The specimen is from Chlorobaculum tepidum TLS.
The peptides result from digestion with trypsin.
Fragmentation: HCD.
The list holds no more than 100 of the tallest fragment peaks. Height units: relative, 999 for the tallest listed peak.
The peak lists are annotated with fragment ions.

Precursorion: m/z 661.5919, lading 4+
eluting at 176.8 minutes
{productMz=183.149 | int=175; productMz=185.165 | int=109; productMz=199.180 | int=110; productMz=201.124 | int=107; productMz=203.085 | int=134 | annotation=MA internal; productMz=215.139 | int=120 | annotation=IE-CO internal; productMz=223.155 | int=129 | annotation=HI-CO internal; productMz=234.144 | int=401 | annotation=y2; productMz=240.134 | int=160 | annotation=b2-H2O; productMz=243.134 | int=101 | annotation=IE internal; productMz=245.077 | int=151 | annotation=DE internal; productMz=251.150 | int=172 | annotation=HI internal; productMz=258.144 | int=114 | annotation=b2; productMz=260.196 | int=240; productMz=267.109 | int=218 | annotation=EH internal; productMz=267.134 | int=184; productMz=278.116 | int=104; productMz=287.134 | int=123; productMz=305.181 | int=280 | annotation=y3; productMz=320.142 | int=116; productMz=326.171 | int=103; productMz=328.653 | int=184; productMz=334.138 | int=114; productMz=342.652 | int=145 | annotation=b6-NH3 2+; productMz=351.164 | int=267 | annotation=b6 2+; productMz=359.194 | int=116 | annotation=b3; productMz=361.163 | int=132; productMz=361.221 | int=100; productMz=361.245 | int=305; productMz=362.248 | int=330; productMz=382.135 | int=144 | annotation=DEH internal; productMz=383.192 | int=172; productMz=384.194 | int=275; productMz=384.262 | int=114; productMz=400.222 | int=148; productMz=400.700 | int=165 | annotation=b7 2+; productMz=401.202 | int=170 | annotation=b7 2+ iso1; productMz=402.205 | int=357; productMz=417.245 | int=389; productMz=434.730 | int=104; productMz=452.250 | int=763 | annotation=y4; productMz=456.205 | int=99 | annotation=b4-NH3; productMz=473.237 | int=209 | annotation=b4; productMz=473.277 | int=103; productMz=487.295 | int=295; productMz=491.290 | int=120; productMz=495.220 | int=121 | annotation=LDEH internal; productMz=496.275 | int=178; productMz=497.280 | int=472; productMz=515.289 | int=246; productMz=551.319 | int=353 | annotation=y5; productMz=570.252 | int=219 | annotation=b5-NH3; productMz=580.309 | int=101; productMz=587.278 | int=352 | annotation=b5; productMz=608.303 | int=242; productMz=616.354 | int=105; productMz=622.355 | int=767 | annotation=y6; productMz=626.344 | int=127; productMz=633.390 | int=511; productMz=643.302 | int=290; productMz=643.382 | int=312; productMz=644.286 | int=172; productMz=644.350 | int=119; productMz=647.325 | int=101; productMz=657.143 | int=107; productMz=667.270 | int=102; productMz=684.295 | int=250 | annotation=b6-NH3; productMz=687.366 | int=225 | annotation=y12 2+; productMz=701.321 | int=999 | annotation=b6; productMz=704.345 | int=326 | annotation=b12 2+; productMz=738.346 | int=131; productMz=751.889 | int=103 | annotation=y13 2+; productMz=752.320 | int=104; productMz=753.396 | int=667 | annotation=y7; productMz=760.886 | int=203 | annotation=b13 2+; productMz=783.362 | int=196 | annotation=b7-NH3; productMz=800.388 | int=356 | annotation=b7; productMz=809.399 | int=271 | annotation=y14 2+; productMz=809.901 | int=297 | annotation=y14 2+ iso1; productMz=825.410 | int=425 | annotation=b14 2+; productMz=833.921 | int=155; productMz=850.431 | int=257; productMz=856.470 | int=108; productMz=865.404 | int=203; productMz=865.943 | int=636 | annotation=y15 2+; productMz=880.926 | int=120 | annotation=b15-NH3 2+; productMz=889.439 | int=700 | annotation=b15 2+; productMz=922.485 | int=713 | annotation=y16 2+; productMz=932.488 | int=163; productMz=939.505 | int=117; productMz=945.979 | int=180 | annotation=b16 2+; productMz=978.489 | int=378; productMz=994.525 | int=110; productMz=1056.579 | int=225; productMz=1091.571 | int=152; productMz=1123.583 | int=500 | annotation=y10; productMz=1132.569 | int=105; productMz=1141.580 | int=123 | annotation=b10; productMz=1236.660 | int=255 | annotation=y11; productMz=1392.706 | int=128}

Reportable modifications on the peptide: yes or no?
Negative.

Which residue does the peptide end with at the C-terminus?
That is lysine (K).

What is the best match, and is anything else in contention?
KETNNNVLLDEHIEQIMAVFASK - high

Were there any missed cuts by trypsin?
Total missed: 1 (after K1).

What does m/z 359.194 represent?
m/z 359.194 is assigned as b3, that is, the first 3 residues (KET), charge 1+.

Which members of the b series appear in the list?
b2, b3, b4, b5, b6, b7, b10, b12, b13, b14, b15 and b16.